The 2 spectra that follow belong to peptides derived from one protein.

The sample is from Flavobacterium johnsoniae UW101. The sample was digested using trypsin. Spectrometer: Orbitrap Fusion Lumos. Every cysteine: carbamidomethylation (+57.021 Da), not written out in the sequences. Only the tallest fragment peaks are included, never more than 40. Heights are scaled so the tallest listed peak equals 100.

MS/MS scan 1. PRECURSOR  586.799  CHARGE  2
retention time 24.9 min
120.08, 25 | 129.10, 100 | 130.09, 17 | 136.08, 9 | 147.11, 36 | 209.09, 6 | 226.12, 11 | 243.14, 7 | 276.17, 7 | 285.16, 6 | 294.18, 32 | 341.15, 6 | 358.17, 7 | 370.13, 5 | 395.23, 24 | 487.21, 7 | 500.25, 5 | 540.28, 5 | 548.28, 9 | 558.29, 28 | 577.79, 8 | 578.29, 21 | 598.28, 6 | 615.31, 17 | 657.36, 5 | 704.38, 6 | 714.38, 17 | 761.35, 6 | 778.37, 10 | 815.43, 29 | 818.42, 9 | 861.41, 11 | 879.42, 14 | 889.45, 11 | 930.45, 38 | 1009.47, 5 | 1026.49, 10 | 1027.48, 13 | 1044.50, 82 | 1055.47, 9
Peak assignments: 147.11: y1, 294.18: y2, 395.23: y3, 558.29: y4, 657.36: y5, 714.38: y6, 815.43: y7, 930.45: y8, 1044.50: y9, 243.14: b2, 358.17: b3, 615.31: b6, 778.37: b7, 879.42: b8, 1026.49: b9, 129.10: y1-H2O, 130.09: y1-NH3, 276.17: y2-H2O, 540.28: y4-H2O, 1027.48: y9-NH3, 226.12: b2-NH3, 341.15: b3-NH3, 598.28: b6-NH3, 761.35: b7-NH3, 861.41: b8-H2O, 577.79: parent-H2O^2, 578.29: parent-NH3^2, 120.08: imm F, 136.08: imm Y
Matches:
1) KNDTGVYTFK: firm

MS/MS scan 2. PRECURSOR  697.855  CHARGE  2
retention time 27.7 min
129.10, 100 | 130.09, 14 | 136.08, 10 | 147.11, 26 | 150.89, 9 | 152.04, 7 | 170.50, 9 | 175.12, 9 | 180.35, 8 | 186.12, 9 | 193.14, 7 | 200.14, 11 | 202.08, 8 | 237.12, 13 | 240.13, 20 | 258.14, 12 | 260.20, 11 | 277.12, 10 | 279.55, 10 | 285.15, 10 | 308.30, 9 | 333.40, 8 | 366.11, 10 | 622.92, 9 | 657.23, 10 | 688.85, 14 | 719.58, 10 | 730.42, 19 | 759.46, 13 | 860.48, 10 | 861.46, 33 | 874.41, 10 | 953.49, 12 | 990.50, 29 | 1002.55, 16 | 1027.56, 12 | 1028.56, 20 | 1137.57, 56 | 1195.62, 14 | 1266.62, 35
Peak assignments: 175.12: y1, 730.42: y6, 861.46: y7, 990.50: y8, 1137.57: y9, 1266.62: y10, 258.14: b2, 240.13: b2-H2O, 688.85: parent-H2O^2
Matches:
1) KEFEMQNVITR: firm

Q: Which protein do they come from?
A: Aminopeptidase N (Fjoh_1551, A5FJN6).

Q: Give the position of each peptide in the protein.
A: KNDTGVYTFK (198-207), KEFEMQNVITR (351-361).

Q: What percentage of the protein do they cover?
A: Covered residues: 21/615 (3%).